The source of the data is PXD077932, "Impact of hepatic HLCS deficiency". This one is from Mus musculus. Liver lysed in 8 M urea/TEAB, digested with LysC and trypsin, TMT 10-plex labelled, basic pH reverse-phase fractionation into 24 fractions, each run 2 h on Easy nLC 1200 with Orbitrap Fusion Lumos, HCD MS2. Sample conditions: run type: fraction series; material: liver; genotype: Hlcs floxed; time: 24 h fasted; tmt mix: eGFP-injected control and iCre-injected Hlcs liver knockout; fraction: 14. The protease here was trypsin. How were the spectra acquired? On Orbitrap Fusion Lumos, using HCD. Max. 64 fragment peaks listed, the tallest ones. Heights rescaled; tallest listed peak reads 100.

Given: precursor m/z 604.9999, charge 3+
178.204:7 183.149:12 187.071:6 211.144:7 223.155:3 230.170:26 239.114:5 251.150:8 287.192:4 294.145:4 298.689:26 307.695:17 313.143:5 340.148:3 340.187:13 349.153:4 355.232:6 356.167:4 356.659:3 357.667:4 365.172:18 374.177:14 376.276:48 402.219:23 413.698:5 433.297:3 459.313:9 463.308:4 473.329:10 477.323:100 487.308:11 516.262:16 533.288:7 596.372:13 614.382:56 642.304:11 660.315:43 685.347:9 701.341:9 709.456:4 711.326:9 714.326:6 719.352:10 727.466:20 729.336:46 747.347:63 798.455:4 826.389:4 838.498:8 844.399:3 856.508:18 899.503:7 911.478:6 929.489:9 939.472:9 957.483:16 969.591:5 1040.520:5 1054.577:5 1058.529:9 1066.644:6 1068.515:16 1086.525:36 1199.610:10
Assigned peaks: no assignments
Possible identities: no confident match